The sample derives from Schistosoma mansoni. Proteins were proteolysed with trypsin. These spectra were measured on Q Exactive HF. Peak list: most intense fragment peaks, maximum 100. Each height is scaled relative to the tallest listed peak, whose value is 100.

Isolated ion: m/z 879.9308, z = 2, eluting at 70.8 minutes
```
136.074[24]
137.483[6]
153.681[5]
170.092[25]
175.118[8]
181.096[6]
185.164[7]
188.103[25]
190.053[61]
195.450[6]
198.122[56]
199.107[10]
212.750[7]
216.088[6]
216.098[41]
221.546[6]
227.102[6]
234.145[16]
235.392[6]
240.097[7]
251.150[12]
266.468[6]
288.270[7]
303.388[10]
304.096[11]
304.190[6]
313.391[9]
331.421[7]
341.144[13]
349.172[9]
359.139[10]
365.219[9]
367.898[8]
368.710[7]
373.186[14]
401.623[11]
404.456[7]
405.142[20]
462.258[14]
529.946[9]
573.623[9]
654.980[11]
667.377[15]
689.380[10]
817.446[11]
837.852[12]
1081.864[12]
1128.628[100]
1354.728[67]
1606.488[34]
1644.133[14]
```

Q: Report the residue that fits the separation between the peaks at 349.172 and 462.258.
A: The separation is 113.086, consistent with leucine or isoleucine (L/I) at residue mass 113.084.

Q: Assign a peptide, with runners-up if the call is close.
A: [+42.0106]-M[+15.9949]NTPEPTIQNILDSK
P(correct): 0.99
Alternatives: none found

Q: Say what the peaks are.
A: y2 at 234.145 | y3 at 349.172 | y4 at 462.258 | y6 at 689.380 | y7 at 817.446 | y10 at 1128.628 | y12 at 1354.728 | b1 at 190.053 | b2 at 304.096 | b3 at 405.142 | b2-CH4SO at 240.097 | b3-CH4SO at 341.144 | internal-PTIQNI at 667.377

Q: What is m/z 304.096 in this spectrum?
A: m/z 304.096 = b2; the first 2 residues (MN), charge 1+.

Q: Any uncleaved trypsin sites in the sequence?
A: Count: 0.

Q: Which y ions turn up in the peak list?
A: y2, y3, y4, y6, y7, y10 and y12.